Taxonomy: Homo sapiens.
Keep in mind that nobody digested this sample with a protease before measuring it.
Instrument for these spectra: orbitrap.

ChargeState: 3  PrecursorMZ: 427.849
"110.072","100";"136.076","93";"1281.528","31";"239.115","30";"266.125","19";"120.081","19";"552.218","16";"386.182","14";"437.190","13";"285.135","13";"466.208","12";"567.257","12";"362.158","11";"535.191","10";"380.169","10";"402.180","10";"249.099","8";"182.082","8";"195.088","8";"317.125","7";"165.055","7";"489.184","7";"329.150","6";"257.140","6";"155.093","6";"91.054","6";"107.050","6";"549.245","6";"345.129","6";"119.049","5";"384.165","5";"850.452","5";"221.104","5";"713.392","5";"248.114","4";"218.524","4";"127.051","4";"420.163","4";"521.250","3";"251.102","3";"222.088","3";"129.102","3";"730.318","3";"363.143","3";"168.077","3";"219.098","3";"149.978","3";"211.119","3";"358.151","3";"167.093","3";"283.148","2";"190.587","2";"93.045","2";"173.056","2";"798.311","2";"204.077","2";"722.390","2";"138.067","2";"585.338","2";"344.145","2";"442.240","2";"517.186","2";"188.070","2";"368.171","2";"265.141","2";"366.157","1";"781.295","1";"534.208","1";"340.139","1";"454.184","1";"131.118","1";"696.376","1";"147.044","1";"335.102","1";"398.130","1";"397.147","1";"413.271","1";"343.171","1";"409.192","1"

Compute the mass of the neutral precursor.
(m/z − 1.00728) × 3 = 1280.525 Da.

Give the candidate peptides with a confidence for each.
HQNGDYTHFY (0.99)

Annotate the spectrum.
110.07	imm(H)
120.08	imm(F)
136.08	imm(Y)
173.06	internal GD
182.08	y1
190.59	b3²⁺
211.12	internal TH-CO
219.10	b4²⁺
221.10	internal TH-H2O
239.12	internal TH
248.11	b2-H2O
249.10	b2-NH3
257.14	internal HF-CO
266.13	b2
285.14	internal HF
329.15	y2
362.16	b3-H2O
363.14	b3-NH3
368.17	internal THF-H2O
380.17	b3
384.17	internal YTH-H2O
386.18	internal THF
402.18	internal YTH
409.19	a4
420.16	b4-NH3
437.19	b4
466.21	y3
534.21	b5-H2O
535.19	b5-NH3
549.25	y4-H2O
552.22	b5
567.26	y4
730.32	y5
798.31	b7-H2O
1281.53	prec

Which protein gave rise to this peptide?
Small G protein signaling modulator 1 (SGSM1, Q2NKQ1), residues 1042 to 1051; the same sequence is also encoded elsewhere (other genes: 1).

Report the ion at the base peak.
m/z 110.072 is labelled imm(H), which refers to the immonium ion of histidine.

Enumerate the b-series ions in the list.
b2, b3, b4 and b5.

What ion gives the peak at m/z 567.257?
m/z 567.257 represents y4, namely the last 4 residues (THFY), charge 1+.